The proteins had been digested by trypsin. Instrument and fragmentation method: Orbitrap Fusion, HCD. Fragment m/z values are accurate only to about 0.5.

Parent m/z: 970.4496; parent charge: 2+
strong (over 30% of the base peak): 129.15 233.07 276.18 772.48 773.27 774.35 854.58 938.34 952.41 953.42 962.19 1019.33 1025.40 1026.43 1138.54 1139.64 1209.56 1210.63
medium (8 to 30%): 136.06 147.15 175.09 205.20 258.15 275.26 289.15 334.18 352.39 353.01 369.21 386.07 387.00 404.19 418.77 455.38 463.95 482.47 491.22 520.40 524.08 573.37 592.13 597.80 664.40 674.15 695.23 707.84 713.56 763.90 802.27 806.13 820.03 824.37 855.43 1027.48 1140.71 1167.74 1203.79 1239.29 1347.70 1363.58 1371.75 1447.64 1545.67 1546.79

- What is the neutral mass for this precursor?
  1938.885 Da, the result of (m/z minus 1.00728) times 2.

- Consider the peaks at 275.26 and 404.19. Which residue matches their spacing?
  The step is 128.93; glutamate (E) has residue mass 129.04 and matches it.

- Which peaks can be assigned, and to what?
  m/z 147.15: y1 +K
m/z 275.26: y3 +GA
m/z 404.19: y4 +E
m/z 491.22: y5 +S
m/z 938.34: y9
m/z 1025.40: y10 +S
m/z 1138.54: y11 +L
m/z 1209.56: y12 +A
m/z 1447.64: y14 +TH
m/z 773.27: y15++ +P
m/z 854.58: y16++ +Y
m/z 233.07: b2 +TM
m/z 802.27: b7
m/z 129.15: y1-H2O
m/z 258.15: y3-NH3
m/z 763.90: y15-H2O++
m/z 205.20: a2
m/z 136.06: immonium Y
m/z 1139.64: y11 M+1
m/z 1210.63: y12 M+1

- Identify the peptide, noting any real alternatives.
  TMYPTHALSTMQSSEGAK
Probability: 0.99
Other possibilities: n/a

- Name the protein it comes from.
  Putative elongator complex protein 1 (elp1, Q2TAQ1), residues 634 to 651 (not unique: other genes encoding it, 1).

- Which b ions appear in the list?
  b2 and b7.

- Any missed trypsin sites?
  No missed cleavages.

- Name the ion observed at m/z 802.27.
  Peak at m/z 802.27, assigned b7: the first 7 residues (TMYPTHA), charge 1+.